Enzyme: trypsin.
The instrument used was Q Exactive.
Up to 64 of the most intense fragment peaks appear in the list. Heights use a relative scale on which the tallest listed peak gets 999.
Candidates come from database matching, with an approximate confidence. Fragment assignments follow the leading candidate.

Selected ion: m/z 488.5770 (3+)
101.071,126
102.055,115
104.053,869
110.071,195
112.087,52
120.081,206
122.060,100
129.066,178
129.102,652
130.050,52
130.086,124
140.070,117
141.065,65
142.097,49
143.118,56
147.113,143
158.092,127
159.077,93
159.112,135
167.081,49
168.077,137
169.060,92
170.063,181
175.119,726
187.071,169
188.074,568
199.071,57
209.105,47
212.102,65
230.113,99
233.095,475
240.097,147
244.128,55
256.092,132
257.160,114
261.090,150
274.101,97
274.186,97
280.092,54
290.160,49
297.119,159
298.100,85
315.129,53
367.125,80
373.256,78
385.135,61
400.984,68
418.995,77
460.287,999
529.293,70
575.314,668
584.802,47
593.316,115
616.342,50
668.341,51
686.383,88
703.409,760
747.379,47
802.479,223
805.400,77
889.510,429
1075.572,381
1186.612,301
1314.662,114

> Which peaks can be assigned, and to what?
y4 460.287; immonium M 104.053; y6 703.409; y1 175.119; y5 575.314; a2 233.095; y8 889.510; y10 1075.572; y11-NH3 1186.612; y7 802.479; internal GE 187.071; internal EQG-H2O 297.119; b2 261.090; internal GES-H2O 256.092; y1-NH3 158.092; immonium Q 101.071; immonium E 102.055; y11-H2O(2+) 593.316; y12-H2O 1314.662; y2-NH3 257.160; internal GES 274.101; y2 274.186; internal GE-CO 159.077; internal GE-H2O 169.060; y6-NH3 686.383; y3 373.256; internal KD 244.128; internal EQG 315.129; immonium R-NH3 112.087

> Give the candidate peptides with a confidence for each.
MEQGESVKDSVVR
Probability: 99%